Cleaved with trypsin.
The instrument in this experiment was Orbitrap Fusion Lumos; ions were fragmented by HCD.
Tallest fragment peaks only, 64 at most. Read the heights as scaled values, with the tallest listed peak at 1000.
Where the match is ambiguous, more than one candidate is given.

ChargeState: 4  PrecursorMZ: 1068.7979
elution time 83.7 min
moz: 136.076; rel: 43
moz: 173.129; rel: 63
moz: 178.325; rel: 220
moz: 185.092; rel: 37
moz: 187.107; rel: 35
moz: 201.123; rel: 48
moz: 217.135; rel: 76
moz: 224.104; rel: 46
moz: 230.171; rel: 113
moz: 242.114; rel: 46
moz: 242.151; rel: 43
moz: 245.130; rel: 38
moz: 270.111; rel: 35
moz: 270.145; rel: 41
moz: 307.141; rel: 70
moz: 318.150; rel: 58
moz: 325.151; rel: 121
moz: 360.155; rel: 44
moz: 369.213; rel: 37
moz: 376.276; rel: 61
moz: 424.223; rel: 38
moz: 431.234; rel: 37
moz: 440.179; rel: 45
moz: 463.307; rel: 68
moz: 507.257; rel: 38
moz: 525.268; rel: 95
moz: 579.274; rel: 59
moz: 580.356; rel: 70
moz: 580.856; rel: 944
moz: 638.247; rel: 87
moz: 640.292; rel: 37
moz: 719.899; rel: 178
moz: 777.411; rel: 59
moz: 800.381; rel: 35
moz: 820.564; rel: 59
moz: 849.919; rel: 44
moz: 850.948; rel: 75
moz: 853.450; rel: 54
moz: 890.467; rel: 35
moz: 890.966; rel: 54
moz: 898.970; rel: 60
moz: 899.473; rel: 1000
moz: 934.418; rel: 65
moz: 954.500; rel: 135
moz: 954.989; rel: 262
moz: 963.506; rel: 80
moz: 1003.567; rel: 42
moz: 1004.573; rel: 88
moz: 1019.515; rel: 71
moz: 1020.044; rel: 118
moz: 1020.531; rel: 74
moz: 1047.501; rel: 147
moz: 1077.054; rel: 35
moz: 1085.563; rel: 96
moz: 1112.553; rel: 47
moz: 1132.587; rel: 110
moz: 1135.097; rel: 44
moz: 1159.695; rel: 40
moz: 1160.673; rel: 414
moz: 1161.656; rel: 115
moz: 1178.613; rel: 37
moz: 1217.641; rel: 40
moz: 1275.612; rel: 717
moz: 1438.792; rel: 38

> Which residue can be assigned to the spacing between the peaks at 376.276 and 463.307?
The spacing comes out at 87.031. That corresponds to serine (S), residue mass 87.032.

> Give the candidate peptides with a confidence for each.
1. YC(cam)VRPNSGIIDPGSTVTVSVMLQPFDYDPNEK(tmt)SK(tmt) (99%)

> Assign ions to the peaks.
y11++ 899.473 | y6++ 580.856 | b11+ 1275.612 | y12-NH3++ 954.989 | y8++ 719.899 | b9+ 1047.501 | y12-H2O++ 954.500 | y13++ 1020.044 | intact tag 230.171 | y27+++ 1132.587 | y14++ 1085.563 | internal PFDYD 638.247 | y12++ 963.506 | internal ML-CO 217.135 | y10++ 850.948 | y2+ 463.307 | b8+ 934.418 | internal TV-CO 173.129 | y1+ 376.276 | y9++ 777.411 | b4+ 579.274 | y3+ 820.564 | internal SVM 318.150 | y11-NH3++ 890.966 | internal TV 201.123 | internal PGS-H2O 224.104 | internal PGS 242.114 | internal PFD 360.155 | b16-H2O++ 849.919 | y15++ 1135.097 | internal LQ 242.151 | Imm-Y 136.076 | internal ML 245.130 | y8+ 1438.792 | internal SVML 431.234 | y16++ 1178.613 | y14-NH3++ 1077.054 | internal VS 187.107 | b15-H2O++ 800.381 | y11-H2O++ 890.467

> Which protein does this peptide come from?
Vesicle-associated membrane protein-associated protein A (VAPA, Q9P0L0), residues 59 to 92.

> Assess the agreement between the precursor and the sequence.
Computed m/z 1068.7985, giving -0.5 ppm error.